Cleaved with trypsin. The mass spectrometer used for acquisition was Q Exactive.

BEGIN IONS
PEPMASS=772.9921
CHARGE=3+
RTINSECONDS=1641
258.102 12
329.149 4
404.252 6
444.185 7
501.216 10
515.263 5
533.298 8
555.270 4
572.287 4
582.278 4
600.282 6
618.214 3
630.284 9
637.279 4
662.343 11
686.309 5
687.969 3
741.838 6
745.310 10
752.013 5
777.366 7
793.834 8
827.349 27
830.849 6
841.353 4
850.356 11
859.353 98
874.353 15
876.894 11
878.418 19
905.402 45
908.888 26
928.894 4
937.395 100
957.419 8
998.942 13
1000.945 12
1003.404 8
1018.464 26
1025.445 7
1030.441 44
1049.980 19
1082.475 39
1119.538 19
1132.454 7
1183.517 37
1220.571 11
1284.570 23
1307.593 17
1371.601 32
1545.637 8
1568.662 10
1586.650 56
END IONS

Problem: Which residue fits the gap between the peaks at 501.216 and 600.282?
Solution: For a gap of 99.066, the match is valine (V), with residue mass 99.068.

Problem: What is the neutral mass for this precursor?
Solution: 2315.954 Da, where the mass equals 3 times (m/z − 1.00728).

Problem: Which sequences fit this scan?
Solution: GAEWGVGDC(+71.04)STTGM(+15.99)TDEEKEK (good)

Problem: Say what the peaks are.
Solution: 329.149 GVGD internal | 404.252 y3 | 444.185 b4 | 501.216 b5 | 533.298 y4 | 572.287 a6 | 582.278 b6-H2O | 600.282 b6 | 662.343 y5 | 686.309 y12++ | 777.366 y6 | 827.349 y15-CH4SO++ | 830.849 y14++ | 850.356 y15-H2O++ | 859.353 y15++ | 876.894 y16-CH4SO++ | 878.418 y7 | 905.402 y17-CH4SO++ | 908.888 y16++ | 928.894 y17-NH3++ | 937.395 y17++ | 1025.445 y8 | 1030.441 y18++ | 1082.475 y9 | 1183.517 y10 | 1220.571 y11-CH4SO | 1284.570 y11 | 1371.601 y12 | 1545.637 y13

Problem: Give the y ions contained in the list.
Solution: y3, y4, y5, y6, y7, y8, y9, y10, y11, y12, y13, y14, y15, y16, y17 and y18.

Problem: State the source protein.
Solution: Uncharacterized protein (At2g03420, A0A654ET57), residues 138 to 158; number of other genes with the same peptide: 1.